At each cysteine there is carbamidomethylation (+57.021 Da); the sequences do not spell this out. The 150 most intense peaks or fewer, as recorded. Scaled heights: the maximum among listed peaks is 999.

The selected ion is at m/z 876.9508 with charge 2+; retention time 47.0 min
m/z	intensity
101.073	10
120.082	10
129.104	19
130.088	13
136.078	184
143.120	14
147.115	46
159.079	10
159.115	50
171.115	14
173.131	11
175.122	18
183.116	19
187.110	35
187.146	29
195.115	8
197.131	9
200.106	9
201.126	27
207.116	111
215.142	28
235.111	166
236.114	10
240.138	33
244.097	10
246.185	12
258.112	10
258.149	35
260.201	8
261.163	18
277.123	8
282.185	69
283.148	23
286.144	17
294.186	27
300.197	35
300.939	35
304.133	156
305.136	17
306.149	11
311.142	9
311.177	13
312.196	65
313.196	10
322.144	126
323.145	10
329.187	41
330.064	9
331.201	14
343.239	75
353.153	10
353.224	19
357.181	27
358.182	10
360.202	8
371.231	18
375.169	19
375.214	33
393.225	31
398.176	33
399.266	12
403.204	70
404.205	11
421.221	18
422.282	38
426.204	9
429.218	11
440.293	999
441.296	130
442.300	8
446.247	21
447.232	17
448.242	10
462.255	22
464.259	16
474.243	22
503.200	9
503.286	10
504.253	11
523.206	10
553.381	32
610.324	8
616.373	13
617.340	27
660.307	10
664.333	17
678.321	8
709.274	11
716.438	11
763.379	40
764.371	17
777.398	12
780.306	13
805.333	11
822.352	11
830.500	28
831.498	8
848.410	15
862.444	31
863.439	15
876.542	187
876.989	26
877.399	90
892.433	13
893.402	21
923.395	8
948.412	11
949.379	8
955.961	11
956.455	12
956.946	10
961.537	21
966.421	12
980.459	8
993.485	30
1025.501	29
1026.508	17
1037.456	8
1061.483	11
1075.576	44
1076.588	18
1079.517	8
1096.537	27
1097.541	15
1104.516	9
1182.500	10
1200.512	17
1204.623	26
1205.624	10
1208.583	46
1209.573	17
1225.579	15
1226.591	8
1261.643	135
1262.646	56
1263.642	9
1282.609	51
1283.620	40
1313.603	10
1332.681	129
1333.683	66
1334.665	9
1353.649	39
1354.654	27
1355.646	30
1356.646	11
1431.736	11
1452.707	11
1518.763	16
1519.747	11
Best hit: YASVAGENMNYIPPVK (99%)
Molecular formula: C79H121N19O24S | Calculated mass: 1751.8553 Da | Precursor error: +18.1 ppm | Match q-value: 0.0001 | From protein: Cytochrome bb' ubiquinol oxidase (Subunit I) (cydA, A0A1D2KF79) | Protein positions: 315-330 | Taxon: Brochothrix thermosphacta | Precursor neutral mass: 1751.887 Da
Assignments:
440.293	y4
136.078	Y immonium
235.111	b2
304.133	b3-H2O
1261.643	y11
441.296	y4 iso1
1332.681	y12
322.144	b3
207.116	a2
343.239	y3
403.204	b4-H2O
1333.683	y12 iso1
1262.646	y11 iso1
159.115	int SV-CO
147.115	y1
1075.576	y9
329.187	int ASVA
422.282	y4-H2O
187.110	int SV
258.149	int ASV
240.138	int ASV-H2O
553.381	y5
357.181	int VAGE
294.186	int PPV
1204.623	y10
474.243	b5-H2O
961.537	y8
129.104	y1-H2O
1076.588	y9 iso1
305.136	b3-H2O iso1
1200.512	b11
171.115	int VA
143.120	int VA-CO
130.088	y1-NH3
246.185	y2
404.205	b4-H2O iso1
716.438	y6
236.114	b2 iso1
523.206	int NMNY
1313.603	b12
1205.624	y10 iso1
323.145	b3 iso1
159.079	int AS
660.307	b7-H2O
258.112	int AGE
1182.500	b11-H2O
358.182	int VAGE iso1
244.097	int EN
197.131	int PV
1263.642	y11 iso2
442.300	y4 iso2
195.115	int PP
1037.456	b10
678.321	b7

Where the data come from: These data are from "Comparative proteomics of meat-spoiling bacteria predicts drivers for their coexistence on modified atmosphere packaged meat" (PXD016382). Experimental condition: material: bacterial cells; medium: meat simulation medium; time: exponential growth phase. The digest was prepared with trypsin. Precursors were fragmented using HCD; instrument: Q Exactive HF-X.